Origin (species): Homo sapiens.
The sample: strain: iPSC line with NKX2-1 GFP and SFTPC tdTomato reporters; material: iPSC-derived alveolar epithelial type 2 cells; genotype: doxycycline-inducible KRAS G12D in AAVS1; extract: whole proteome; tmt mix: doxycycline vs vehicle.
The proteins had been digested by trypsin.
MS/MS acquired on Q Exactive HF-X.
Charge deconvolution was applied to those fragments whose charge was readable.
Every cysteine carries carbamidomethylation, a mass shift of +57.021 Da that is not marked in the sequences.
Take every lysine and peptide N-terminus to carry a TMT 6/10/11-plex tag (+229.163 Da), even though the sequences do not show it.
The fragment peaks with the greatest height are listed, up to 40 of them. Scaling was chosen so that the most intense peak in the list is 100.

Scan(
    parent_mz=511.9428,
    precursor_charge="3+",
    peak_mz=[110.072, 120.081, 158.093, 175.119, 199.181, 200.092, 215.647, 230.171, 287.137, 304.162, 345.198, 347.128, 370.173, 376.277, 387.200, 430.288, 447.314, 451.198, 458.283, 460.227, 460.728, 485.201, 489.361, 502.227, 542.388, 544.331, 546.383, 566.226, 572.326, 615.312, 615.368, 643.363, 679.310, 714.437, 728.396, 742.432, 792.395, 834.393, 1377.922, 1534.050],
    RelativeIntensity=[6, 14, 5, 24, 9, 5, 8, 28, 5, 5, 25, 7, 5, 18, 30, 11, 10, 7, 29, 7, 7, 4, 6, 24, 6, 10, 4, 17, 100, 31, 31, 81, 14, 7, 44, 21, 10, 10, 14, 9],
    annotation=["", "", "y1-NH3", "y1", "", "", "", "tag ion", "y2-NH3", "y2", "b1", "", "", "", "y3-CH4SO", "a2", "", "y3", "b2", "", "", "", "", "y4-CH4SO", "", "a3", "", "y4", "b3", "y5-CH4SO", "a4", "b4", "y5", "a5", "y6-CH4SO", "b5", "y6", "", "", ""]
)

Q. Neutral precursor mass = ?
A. Neutral mass = 3 × (m/z − 1.00728) = 1532.807 Da.

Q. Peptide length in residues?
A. The peptide is 11 residues long.

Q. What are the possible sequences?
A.
1. DINAVLIDM[Oxidation]ER: 99%

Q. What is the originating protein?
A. Double-stranded RNA-specific adenosine deaminase (ADAR, P55265), residues 329 to 339.

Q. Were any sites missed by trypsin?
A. No missed sites.